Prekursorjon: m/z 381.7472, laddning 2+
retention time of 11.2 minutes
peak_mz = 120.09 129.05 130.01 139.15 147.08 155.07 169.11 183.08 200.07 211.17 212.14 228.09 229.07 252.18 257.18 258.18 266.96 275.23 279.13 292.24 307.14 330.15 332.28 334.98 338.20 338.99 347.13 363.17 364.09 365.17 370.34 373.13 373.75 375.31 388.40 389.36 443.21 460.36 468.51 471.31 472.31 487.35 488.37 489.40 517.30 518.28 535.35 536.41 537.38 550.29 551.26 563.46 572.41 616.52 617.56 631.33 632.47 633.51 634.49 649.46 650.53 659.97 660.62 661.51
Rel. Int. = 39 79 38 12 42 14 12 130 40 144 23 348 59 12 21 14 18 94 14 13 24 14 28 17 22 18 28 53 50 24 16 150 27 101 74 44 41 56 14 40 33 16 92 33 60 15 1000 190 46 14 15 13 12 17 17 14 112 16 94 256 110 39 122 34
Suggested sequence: KVFGALK
Certainty: 98%
Alternative assignments: none in contention
PTMs: none | Molecular formula: C37H63N9O8 | Monoisotopic mass: 761.4800 Da | Matched intensity: 53% | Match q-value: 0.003
Fragment matches: 120.09 imm F, 129.05 y1-H2O, 147.08 y1, 200.07 a2, 211.17 b2-NH3, 228.09 b2, 373.13 p-H2O²⁺, 375.31 b3, 388.40 y4, 535.35 y5, 536.41 y5 isotope, 634.49 y6

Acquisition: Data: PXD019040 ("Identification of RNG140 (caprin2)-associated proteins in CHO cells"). The sample under study is from Rattus norvegicus. Sample conditions: strain: CHO; material: cells; genotype: stable expression of RNG140-GFP; treatment: anti-GFP immunoprecipitation; extract: immunoprecipitate, in-gel trypsin digest. Peptides were produced with trypsin as the protease. These spectra were measured on LTQ Orbitrap Elite. Expect fragment mass errors of up to 0.5 m/z.